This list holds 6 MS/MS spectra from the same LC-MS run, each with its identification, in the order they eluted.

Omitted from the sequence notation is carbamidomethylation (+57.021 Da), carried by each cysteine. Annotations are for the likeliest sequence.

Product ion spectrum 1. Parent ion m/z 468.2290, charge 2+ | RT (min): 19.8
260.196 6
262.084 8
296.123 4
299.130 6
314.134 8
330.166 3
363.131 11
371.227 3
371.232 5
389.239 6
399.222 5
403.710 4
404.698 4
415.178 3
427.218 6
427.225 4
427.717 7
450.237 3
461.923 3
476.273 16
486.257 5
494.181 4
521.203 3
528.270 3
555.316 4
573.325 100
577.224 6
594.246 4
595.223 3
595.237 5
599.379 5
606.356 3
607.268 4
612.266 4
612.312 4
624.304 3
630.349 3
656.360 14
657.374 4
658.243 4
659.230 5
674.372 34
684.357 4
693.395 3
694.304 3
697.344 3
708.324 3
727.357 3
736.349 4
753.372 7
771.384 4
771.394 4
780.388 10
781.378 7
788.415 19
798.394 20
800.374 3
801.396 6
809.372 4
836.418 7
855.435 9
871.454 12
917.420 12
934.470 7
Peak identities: [(260.196, "y2 +LK"), (389.239, "y3 +E"), (476.273, "y4 +S"), (573.325, "y5 +P"), (674.372, "y6 +T"), (788.415, "y7 +N"), (262.084, "b2 +M(+15.99)N"), (363.131, "b3 +T"), (371.227, "y3-H2O"), (555.316, "y5-H2O"), (656.360, "y6-H2O"), (771.384, "y7-NH3"), (612.266, "b6-CH4SO"), (658.243, "b6-H2O"), (659.230, "b6-NH3"), (296.123, "internal PSE-H2O"), (314.134, "internal PSE"), (330.166, "internal SEL"), (427.218, "internal PSEL")]
Plausible peptides:
1) M(+15.99)NTPSELK (99%)
Calculated monoisotopic mass: 934.4430 Da
Matched intensity: 53%
Bond coverage: 6 of 7

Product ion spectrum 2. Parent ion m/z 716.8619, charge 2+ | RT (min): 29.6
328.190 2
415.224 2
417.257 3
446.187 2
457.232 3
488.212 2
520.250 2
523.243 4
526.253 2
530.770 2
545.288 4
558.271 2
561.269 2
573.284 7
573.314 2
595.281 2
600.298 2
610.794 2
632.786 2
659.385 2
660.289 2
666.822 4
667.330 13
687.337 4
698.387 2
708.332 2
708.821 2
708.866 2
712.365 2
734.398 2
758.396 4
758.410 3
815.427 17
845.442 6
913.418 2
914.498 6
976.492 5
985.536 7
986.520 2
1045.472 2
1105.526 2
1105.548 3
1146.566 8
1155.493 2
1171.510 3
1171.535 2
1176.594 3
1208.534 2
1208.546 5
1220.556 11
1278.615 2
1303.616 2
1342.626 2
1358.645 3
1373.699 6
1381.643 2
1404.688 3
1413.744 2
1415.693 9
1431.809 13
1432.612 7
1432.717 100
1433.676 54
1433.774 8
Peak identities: [(417.257, "y3 +NRK"), (659.385, "y5 +IE"), (845.442, "y7 +EG"), (976.492, "y8 +M"), (1105.526, "y9 +E"), (1220.556, "y10 +D"), (610.794, "y10²⁺"), (667.330, "y11²⁺ +L"), (328.190, "b3 +VLD"), (457.232, "b4 +E"), (698.387, "y6-H2O"), (708.332, "prec-NH3²⁺"), (1432.717, "prec")]
Plausible peptides:
1) VLDEMEGIENRK (90%)
Calculated monoisotopic mass: 1431.7028 Da
Matched intensity: 39%
Bond coverage: 7 of 11

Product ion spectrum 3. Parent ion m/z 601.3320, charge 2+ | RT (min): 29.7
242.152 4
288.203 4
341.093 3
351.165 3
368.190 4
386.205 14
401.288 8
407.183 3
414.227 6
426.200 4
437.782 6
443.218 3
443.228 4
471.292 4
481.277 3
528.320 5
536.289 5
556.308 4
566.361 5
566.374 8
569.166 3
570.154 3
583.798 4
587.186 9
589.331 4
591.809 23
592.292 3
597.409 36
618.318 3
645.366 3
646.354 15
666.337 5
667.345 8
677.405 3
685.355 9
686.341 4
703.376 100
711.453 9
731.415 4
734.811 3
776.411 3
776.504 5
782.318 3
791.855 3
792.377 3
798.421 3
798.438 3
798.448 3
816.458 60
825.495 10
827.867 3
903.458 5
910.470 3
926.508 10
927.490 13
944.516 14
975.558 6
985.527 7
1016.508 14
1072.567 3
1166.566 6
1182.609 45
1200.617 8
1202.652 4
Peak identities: [(589.331, "y5"), (646.354, "y6 +G"), (703.376, "y7 +G"), (816.458, "y8 +I"), (944.516, "y9 +Q"), (386.205, "b4"), (556.308, "b6 +IG"), (685.355, "y7-H2O"), (686.341, "y7-NH3"), (798.448, "y8-H2O"), (926.508, "y9-H2O"), (927.490, "y9-NH3"), (368.190, "b4-H2O"), (481.277, "b5-H2O"), (242.152, "internal LQ"), (443.228, "internal TNIN")]
Plausible peptides:
1) GSLQIGGTNINK (90%)
Calculated monoisotopic mass: 1200.6463 Da
Matched intensity: 45%
Bond coverage: 5 of 11
Probably co-isolated: QSCNNPVLLR [z=2] - y2 288.203, y3 401.288, y5 597.409, y6 711.453, y7 825.495, y8 985.527

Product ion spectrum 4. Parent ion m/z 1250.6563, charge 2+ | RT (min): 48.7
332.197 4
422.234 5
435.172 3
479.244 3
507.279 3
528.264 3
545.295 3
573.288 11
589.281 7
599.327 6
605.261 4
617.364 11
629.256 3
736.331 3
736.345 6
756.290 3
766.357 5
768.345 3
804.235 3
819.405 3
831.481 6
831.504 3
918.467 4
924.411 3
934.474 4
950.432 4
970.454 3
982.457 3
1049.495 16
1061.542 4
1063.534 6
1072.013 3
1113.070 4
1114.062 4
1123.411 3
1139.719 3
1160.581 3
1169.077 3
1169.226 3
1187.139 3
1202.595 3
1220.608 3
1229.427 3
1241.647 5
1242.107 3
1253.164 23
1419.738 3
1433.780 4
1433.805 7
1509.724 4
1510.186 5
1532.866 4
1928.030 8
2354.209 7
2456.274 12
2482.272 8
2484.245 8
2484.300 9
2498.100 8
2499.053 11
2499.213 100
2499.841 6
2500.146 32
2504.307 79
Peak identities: [(617.364, "y6"), (831.504, "y8 +TL"), (1433.805, "y13"), (1532.866, "y14 +V"), (1928.030, "y17 +YMT"), (573.288, "b5"), (736.345, "b6 +Y"), (2354.209, "b21"), (950.432, "b8-H2O"), (1049.495, "b9-H2O"), (1169.077, "b21-NH3²⁺"), (545.295, "a5"), (1241.647, "prec-H2O²⁺")]
Plausible peptides:
1) TTQEIYMTVPDKYVTLSNGVLK (90%)
Calculated monoisotopic mass: 2499.2931 Da
Matched intensity: 17%
Bond coverage: 7 of 21

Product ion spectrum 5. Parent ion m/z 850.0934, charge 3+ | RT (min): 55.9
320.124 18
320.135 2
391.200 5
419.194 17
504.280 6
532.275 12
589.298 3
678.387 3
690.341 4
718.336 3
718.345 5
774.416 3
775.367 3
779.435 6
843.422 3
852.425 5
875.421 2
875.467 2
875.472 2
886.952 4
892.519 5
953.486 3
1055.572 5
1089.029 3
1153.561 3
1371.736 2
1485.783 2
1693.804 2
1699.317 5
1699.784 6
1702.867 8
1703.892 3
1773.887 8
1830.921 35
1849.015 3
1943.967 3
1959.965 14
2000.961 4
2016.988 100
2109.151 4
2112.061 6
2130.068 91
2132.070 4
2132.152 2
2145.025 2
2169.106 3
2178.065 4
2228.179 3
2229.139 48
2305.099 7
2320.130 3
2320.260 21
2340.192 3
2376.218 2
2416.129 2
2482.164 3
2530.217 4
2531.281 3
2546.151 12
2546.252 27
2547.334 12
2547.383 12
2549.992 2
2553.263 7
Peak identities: [(1702.867, "y14"), (1773.887, "y15 +A"), (1830.921, "y16 +G"), (1959.965, "y17 +E"), (2016.988, "y18 +G"), (2130.068, "y19 +L"), (2229.139, "y20 +V"), (2376.218, "y21 +F"), (320.124, "b3 +DGF"), (419.194, "b4 +V"), (532.275, "b5 +L"), (589.298, "b6 +G"), (718.345, "b7 +E"), (775.367, "b8 +G"), (843.422, "y14-NH3²⁺"), (2112.061, "y19-H2O"), (391.200, "a4"), (504.280, "a5")]
Plausible peptides:
1) DGFVLGEGAGCIVLEEYEHAVKR (90%)
Calculated monoisotopic mass: 2547.2428 Da
Matched intensity: 63%
Bond coverage: 8 of 22

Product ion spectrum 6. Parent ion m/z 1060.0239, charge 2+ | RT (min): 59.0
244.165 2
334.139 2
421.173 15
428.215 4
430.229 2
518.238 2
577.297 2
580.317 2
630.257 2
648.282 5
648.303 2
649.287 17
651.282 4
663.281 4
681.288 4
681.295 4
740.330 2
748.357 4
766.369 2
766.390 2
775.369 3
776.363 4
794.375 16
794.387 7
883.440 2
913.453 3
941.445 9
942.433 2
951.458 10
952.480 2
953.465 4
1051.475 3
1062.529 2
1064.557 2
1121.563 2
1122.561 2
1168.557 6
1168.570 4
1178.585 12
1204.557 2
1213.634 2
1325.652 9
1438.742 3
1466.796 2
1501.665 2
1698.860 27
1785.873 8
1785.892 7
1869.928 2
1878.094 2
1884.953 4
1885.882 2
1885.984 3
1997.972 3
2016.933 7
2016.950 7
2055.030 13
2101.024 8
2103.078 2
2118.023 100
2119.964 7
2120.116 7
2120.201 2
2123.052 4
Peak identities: [(244.165, "y2 +PK"), (430.229, "y4 +DA"), (577.297, "y5 +F"), (951.458, "y9"), (1121.563, "y11 +GI"), (1178.585, "y12 +G"), (1325.652, "y13 +F"), (1438.742, "y14 +I"), (1698.860, "y16 +PY"), (1785.892, "y17 +S"), (1884.953, "y18 +V"), (334.139, "b3 +SM(+15.99)V"), (421.173, "b4 +S"), (681.288, "b6 +PY"), (794.375, "b7 +I"), (941.445, "b8 +F"), (1168.570, "b11 +GGI"), (663.281, "b6-H2O"), (776.363, "b7-H2O"), (913.453, "a8"), (1122.561, "y11+i")]
Plausible peptides:
1) SM(+15.99)VSPYIFGGIGGLM(+15.99)FDAPK (99%)
Calculated monoisotopic mass: 2118.0166 Da
Matched intensity: 35%
Bond coverage: 11 of 19

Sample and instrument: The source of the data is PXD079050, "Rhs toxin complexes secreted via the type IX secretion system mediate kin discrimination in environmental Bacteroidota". Sample organism: Chryseobacterium nematophagum. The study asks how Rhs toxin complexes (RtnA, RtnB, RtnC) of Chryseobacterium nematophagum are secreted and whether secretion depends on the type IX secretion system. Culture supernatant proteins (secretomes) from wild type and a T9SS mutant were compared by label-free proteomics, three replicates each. Recorded for this sample: material: culture supernatant (secreted proteins); time: overnight culture; extract: TCA precipitation. Digested with trypsin. Acquired on timsTOF HT.